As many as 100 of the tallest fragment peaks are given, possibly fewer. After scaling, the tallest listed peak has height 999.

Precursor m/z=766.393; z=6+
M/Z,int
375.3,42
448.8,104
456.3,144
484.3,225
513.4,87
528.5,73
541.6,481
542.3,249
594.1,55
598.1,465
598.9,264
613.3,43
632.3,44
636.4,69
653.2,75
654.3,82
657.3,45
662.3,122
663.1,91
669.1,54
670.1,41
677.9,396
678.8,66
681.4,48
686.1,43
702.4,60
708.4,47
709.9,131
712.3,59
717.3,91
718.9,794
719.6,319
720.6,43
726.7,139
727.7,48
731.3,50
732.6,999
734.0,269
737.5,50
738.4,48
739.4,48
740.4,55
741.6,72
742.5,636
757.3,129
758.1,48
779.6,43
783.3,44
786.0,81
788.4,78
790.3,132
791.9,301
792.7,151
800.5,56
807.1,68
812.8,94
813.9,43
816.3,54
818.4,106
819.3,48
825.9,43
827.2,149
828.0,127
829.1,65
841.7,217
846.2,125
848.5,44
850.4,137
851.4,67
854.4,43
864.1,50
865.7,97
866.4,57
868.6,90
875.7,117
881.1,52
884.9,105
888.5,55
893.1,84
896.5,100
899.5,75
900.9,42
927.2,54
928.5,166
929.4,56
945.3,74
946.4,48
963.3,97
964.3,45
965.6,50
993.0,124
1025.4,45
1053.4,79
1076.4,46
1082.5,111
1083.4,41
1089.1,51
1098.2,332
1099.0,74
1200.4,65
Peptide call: [TMT6plex]-IIPTLEEGLQLPS[Phospho]PTATSQLPLESDAVEC[Carbamidomethyl]LNYQHYK[TMT6plex], 85% or [TMT6plex]-IIPTLEEGLQLPSPTATS[Phospho]QLPLESDAVEC[Carbamidomethyl]LNYQHYK[TMT6plex], 5%
The site of the modification is ambiguous.
Elemental formula: C196[13C]8H325N46[15N]2O67PS; Calculated mass: 4592.3167 Da; Matched intensity: 28%; Observed mass: 4592.314 Da; Residues the ladder does not order: I1-I2, P3-T4, L5-E6, E7-G8, L9-A16, T17-L20, P21-L22, D25-A26, L30-N31, Y32-K36
Peaks accounted for (first sequence): b2 at 456.3, y5²⁺ at 484.3, y7²⁺ at 598.1, b4 at 654.3, y8²⁺ at 677.9, y9²⁺ at 742.5, y10²⁺ at 791.9, a6 at 868.6, y20³⁺ at 875.7, y12²⁺ at 884.9, b6 at 896.5, y13²⁺ at 928.5, y14²⁺ at 993.0, b8 at 1082.5, b8 13C at 1083.4, y16²⁺ at 1098.2

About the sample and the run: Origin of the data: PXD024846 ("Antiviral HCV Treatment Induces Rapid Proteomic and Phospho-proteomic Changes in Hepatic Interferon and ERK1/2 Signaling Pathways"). The biological material was derived from Homo sapiens. Sample conditions: material: liver biopsy; clinical group: chronic hepatitis C virus infection; treatment: before and after direct-acting antiviral therapy mixed in TMT plex. The data come from Orbitrap Fusion. The fragment scans are low resolution (about ±0.5 m/z).